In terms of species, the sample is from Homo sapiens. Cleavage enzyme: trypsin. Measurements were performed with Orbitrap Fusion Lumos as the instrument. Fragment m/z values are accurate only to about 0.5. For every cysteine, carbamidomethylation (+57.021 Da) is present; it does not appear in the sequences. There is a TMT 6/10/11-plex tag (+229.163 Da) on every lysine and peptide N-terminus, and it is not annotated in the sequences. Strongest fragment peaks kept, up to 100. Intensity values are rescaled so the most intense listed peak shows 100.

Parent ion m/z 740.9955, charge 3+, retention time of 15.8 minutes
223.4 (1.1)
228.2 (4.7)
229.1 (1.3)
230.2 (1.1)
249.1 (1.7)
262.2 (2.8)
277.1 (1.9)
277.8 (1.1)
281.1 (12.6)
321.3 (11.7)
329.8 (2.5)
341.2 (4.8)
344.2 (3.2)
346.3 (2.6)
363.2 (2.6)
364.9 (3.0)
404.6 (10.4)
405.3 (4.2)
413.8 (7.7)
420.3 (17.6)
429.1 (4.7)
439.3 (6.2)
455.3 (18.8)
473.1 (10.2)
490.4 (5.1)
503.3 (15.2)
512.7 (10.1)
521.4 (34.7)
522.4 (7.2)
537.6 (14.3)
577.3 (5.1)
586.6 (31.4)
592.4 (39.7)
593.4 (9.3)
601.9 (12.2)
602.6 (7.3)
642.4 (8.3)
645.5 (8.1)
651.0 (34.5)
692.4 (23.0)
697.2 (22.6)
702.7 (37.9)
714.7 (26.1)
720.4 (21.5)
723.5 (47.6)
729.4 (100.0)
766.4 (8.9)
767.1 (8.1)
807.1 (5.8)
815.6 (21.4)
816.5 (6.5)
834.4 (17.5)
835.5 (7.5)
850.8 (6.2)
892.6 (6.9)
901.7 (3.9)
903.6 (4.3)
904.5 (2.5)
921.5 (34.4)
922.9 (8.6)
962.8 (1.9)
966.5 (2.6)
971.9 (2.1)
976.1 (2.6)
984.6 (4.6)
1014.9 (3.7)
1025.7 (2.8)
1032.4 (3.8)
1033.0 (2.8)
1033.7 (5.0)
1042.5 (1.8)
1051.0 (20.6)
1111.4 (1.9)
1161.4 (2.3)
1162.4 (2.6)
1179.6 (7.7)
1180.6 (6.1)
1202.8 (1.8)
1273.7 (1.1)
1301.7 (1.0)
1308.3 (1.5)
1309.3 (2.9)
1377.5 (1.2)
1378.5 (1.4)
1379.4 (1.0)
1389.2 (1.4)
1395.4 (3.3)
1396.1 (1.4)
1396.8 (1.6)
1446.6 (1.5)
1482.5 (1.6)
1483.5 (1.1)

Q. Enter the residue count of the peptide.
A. It has 17 residues.

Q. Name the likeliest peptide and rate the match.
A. {"RS[Phospho]WSSEEESNQATGTSR": "95%"}

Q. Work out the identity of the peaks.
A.
* 228.2 = b2-98(2+)
* 262.2 = y2
* 321.3 = b3-98(2+)
* 346.3 = y3-17
* 363.2 = y3
* 364.9 = b4-98(2+)
* 413.8 = b4(2+)
* 420.3 = y4
* 455.3 = b2-98
* 473.1 = b6-98(2+)
* 503.3 = y5-18
* 512.7 = b6-18(2+)
* 521.4 = y5
* 522.4 = y5 13C
* 537.6 = b7-98(2+)
* 586.6 = b7(2+)
* 592.4 = y6
* 593.4 = y6 13C
* 601.9 = b8-98(2+)
* 645.5 = b9-98(2+)
* 651.0 = b8(2+)
* 702.7 = b10-98(2+)
* 720.4 = y7
* 766.4 = b11-98(2+)
* 815.6 = b11(2+) or b5-98
* 834.4 = y8
* 835.5 = y8 13C
* 850.8 = b12(2+)
* 901.7 = b13(2+)
* 921.5 = y9
* 1014.9 = b16-18(2+)
* 1042.5 = b6
* 1179.6 = y11
* 1180.6 = y11 13C

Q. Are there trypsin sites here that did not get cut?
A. Yes; the enzyme missed 1, after R1.

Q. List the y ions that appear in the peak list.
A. y2, y3, y4, y5, y6, y7, y8, y9 and y11.

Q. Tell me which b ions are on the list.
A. b4, b6, b7, b8, b12 and b13.

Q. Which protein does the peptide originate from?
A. F-box DNA helicase 1 (FBH1, Q8NFZ0), residues 123 to 139.